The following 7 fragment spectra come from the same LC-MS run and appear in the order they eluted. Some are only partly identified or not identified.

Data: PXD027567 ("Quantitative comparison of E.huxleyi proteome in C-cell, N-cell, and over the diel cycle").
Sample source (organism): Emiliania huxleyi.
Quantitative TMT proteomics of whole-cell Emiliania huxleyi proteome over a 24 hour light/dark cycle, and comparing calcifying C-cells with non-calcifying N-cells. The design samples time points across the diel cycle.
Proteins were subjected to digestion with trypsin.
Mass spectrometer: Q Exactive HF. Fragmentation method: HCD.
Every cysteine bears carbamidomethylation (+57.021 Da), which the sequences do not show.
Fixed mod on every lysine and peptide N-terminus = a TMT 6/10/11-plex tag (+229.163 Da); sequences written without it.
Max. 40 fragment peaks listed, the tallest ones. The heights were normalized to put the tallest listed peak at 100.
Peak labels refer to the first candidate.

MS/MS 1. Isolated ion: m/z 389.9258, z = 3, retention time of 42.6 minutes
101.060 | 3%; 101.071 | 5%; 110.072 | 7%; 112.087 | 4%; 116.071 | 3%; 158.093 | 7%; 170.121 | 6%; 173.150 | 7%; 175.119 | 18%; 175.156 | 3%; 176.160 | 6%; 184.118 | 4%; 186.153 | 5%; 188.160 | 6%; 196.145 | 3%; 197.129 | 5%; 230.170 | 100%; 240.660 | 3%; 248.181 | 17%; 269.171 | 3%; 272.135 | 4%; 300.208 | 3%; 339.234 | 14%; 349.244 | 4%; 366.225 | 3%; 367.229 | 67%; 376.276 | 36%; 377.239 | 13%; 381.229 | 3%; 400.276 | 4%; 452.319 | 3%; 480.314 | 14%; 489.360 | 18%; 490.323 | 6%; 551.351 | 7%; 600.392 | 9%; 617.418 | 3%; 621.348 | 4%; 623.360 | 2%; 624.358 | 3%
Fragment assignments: no assignments
Best candidate: no reliable match

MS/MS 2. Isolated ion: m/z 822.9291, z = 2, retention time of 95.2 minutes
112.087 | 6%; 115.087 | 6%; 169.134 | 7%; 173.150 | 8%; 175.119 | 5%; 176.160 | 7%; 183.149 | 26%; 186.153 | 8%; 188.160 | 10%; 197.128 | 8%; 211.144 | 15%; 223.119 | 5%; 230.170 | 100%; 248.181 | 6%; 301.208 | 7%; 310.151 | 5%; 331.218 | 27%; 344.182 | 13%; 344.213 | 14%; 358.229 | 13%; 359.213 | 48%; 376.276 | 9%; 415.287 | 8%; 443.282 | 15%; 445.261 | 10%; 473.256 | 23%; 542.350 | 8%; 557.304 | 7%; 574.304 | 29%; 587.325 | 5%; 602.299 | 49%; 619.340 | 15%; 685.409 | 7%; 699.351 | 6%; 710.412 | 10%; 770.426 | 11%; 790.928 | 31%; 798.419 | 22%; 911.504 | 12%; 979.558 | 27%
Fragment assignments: y3 344.18 | b1 359.21 | b2 473.26 | b3 602.30 | b4 699.35 | b5 798.42 | b6 911.50 | y9-CH4SO 979.56 | a1 331.22 | a2 445.26 | a3 574.30 | a5 770.43 | prec-CH4SO 2+ 790.93 | immonium R-NH3 112.09 | cleaved tag 230.17
Best candidate: ENEPVLSM(ox)RPLD
Estimated confidence: 99%
Intensity explained: 64% | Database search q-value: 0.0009

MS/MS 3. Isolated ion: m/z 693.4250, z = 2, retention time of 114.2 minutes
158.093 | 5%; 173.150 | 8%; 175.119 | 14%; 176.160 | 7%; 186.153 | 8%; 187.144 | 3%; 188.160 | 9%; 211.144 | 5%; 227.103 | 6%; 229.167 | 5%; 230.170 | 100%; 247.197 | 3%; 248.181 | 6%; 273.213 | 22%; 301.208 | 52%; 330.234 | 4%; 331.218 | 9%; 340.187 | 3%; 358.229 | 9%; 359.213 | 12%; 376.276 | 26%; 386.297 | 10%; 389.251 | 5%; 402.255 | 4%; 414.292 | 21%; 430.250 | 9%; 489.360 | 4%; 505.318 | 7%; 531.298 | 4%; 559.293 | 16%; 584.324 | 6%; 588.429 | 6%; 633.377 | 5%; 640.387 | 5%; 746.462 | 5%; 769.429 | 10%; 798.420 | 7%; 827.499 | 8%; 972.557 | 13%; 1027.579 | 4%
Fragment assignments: y1 376.28 | y2 489.36 | y3 588.43 | b3 584.32 | b5 798.42 | cleaved tag 230.17
Best candidate: PQEVDVLK
Estimated confidence: 70%

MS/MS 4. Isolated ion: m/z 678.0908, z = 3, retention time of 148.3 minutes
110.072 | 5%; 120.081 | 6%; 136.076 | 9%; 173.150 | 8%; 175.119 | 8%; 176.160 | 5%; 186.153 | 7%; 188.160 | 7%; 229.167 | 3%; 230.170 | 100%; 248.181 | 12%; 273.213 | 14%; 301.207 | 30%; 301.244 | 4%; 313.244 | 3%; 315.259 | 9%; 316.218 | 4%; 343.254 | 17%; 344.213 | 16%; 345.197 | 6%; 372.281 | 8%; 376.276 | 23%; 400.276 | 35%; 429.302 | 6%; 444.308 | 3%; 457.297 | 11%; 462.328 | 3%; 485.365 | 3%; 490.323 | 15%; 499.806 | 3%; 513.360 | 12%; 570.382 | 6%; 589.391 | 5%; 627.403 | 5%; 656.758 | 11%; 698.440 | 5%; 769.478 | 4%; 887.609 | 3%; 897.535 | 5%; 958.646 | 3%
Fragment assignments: y1 376.28 | b1 344.21 | b2 457.30 | b3 570.38 | b4 627.40 | b5 698.44 | b6 769.48 | b7 897.54 | y4-CH4SO 887.61 | y5-CH4SO 958.65 | a1 316.22 | a2 429.30 | prec-CH4SO 3+ 656.76 | cleaved tag 230.17
Best candidate: NLIGAAQLAAM(ox)KK
Estimated confidence: 95%
Intensity explained: 46% | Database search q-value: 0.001

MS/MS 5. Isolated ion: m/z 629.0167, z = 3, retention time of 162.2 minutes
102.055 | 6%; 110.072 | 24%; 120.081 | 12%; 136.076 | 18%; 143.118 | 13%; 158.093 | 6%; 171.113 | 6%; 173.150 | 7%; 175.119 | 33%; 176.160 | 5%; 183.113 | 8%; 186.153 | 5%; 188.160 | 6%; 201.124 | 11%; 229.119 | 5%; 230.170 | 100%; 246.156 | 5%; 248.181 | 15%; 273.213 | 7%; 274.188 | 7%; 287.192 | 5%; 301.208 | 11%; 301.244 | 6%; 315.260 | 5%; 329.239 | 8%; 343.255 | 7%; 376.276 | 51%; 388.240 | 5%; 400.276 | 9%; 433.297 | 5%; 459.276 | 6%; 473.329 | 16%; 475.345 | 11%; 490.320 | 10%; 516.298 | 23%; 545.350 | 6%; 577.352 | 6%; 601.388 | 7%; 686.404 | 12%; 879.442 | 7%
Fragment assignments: y1 175.12 | y2 274.19 | b1 287.19 | b2 388.24 | b3 459.28 | b4 516.30 | b6 686.40 | y1-NH3 158.09 | cleaved tag 230.17
Best candidate: GTAGLGLDLDNQNIVR
Estimated confidence: 85%
Intensity explained: 38% | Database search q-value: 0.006

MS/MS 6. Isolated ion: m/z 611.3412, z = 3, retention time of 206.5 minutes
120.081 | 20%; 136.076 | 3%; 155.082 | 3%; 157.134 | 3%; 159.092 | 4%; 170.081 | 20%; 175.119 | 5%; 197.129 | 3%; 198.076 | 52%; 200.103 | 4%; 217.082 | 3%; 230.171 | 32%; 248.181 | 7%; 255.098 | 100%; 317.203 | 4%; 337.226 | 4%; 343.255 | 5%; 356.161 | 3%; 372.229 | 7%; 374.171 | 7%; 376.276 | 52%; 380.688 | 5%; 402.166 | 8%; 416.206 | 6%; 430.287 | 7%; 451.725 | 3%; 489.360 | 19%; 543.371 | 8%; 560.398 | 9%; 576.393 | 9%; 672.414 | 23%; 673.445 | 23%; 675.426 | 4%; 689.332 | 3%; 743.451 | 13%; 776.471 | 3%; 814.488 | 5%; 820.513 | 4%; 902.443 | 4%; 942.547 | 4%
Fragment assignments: no assignments
Best candidate: no reliable match

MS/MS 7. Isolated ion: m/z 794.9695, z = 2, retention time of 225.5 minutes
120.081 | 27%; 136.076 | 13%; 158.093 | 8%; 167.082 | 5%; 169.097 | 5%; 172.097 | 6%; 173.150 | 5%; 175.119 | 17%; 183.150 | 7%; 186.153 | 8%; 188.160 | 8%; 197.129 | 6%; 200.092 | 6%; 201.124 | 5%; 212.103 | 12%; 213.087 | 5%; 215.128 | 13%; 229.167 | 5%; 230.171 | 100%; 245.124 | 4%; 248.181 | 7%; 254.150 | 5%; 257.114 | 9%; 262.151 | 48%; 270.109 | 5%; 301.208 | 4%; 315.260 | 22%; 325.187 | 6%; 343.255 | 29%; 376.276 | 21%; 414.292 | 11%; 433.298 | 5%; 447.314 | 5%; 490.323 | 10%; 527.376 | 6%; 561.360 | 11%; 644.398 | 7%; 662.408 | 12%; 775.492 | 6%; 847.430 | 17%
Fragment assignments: y1 175.12 | y2 262.15 | b1 343.26 | b2 490.32 | b3 561.36 | b4 662.41 | b5 775.49 | y1-NH3 158.09 | y2-NH3 245.12 | b4-H2O 644.40 | a1 315.26 | int(LPN) 325.19 | immonium F 120.08 | cleaved tag 230.17
Best candidate: LFATLPNLLDSR
Estimated confidence: 90%
Intensity explained: 60% | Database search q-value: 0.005